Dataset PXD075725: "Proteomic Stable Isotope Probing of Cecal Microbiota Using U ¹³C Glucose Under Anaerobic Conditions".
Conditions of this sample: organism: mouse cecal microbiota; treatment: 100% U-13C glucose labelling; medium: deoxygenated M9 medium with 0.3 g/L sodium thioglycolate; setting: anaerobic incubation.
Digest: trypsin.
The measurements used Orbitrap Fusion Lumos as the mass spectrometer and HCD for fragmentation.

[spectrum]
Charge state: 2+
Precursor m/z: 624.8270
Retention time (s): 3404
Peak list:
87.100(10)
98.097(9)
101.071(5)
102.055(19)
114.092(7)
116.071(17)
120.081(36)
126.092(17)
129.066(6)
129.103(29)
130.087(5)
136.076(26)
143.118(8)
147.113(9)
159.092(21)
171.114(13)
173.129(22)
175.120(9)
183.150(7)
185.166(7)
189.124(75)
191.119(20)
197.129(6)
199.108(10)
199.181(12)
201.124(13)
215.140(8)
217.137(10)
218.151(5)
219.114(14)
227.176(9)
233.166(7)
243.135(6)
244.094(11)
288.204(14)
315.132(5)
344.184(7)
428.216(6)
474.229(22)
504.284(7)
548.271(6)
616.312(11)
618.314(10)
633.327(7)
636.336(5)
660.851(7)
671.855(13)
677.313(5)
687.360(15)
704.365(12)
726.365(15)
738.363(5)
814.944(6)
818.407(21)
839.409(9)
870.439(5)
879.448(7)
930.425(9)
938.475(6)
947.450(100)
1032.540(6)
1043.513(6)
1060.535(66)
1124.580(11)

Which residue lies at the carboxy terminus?
That is glycine (G).

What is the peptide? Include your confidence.
1. KLFDEANEILG (99%)

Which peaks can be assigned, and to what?
189.12 → y2
504.28 → b4
633.33 → b5
704.37 → b6
818.41 → b7
947.45 → b8
474.23 → b8++
1060.54 → b9
171.11 → y2-H2O
930.43 → b8-NH3
1043.51 → b9-NH3
1032.54 → a9
616.31 → precursor-NH3++
199.18 → internal-IL-CO
215.14 → internal-EI-CO
227.18 → internal-IL
243.14 → internal-EI
244.09 → internal-NE
315.13 → internal-EAN
428.22 → internal-ANEI
102.06 → imm. E
120.08 → imm. F

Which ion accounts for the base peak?
Identity of m/z 947.450: b8 - the first 8 residues (KLFDEANE), charge 1+.

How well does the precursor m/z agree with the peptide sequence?
Calculated m/z 624.8272 implies an error of -0.3 ppm.

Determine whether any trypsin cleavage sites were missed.
Missed after K1; count 1.